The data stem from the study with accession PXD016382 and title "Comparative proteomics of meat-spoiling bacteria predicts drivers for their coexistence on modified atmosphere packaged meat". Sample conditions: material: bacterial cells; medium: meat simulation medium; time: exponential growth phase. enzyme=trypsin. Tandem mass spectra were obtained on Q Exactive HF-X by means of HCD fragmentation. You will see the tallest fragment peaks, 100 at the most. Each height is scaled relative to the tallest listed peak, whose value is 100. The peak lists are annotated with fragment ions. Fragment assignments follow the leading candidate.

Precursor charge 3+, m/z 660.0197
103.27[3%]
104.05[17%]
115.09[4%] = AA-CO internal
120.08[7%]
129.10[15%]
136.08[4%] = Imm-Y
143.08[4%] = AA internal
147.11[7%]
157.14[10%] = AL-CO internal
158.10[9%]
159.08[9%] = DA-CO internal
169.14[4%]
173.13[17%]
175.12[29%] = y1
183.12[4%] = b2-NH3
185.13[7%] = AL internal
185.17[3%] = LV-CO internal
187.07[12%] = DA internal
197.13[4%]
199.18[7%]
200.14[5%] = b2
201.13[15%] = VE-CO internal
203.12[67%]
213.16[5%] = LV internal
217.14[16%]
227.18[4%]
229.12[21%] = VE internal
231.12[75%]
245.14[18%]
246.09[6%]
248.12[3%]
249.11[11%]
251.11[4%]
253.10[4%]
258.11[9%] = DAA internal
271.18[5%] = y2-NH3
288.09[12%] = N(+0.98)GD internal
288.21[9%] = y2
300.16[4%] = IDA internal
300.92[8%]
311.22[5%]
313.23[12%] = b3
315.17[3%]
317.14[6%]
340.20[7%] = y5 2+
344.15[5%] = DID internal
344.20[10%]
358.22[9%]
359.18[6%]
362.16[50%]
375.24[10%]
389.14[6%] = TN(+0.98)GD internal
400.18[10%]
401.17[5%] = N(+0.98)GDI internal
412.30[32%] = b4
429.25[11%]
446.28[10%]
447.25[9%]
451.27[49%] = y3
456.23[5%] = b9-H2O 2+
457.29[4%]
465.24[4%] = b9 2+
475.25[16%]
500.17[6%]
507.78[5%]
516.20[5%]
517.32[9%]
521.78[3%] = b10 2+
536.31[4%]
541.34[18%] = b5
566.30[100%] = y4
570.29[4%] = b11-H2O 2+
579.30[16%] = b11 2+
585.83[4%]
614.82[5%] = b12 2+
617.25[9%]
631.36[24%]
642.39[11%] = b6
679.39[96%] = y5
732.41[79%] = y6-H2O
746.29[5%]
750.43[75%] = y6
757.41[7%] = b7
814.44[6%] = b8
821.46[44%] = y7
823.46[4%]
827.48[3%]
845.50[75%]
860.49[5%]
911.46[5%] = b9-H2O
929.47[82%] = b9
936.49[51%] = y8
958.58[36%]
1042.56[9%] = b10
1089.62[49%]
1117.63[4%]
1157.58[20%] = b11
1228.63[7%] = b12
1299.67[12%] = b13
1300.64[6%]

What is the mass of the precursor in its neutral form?
1977.037 Da, from (m/z − 1.00728) × 3.

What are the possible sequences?
KALVETN(+0.98)GDIDAAIDYLR (very strong)

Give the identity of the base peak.
m/z 566.30 = y4; the last 4 residues (DYLR), charge 1+.

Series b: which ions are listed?
b2, b3, b4, b5, b6, b7, b8, b9, b10, b11, b12 and b13.

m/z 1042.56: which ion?
That's b10 at m/z 1042.56, in other words the first 10 residues (KALVETNGDI), charge 1+.

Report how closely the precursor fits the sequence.
The deviation from the calculated m/z of 660.0091 is +16.1 ppm.